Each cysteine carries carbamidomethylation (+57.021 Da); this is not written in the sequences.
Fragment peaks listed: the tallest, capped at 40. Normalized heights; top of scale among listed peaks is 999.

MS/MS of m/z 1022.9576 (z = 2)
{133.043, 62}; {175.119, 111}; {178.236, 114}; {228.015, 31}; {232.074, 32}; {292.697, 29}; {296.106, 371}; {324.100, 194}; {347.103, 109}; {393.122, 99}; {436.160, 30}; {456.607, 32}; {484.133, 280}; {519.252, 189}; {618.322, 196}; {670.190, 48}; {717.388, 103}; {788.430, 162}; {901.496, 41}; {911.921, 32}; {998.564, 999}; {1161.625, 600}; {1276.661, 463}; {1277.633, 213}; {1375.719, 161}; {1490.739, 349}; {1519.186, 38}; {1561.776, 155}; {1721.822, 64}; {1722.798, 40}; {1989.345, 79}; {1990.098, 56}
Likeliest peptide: CYCADVDYPLAVVGTADR
Conf.: confident
PTMs: only the fixed ones | Chemical formula: C87H133N23O30S2 | Monoisotopic mass: 2043.9030 Da | Precursor mass error: -1.2 ppm | Matched intensity: 86% | Cleavages seen: 13 of 17 | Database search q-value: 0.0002 | Source protein: mRNA export factor (LOC113494401, A0A7E5VJP8) | Protein positions: 157-174 | Observed mass: 2043.901 Da | Order taken from the database: C1-Y2, G14-D17
Matched peaks:
ion	m/z
y10	998.564
y11	1161.625
y12	1276.661
a2	296.106
y14	1490.739
b3	484.133
y6	618.322
b2	324.100
y5	519.252
y8	788.430
y13	1375.719
y15	1561.776
y1	175.119
int CAD	347.103
y7	717.388
y16	1721.822
a1	133.043
b5	670.190
y9	901.496
int CA	232.074

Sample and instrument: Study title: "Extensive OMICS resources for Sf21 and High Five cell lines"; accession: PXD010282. Species listed for the study: Spodoptera frugiperda and Trichoplusia ni. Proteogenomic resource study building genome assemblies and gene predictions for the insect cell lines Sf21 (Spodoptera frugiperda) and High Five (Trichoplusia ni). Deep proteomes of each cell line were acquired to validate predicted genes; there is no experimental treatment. Sample details: strain: High Five; material: cells; extract: tryptic peptides, high pH reversed-phase prefractionated; method: MaxQuant Andromeda peak list, HCD FTMS. Protein digestion was performed with trypsin. Note that fragments of known charge are reported as if singly charged.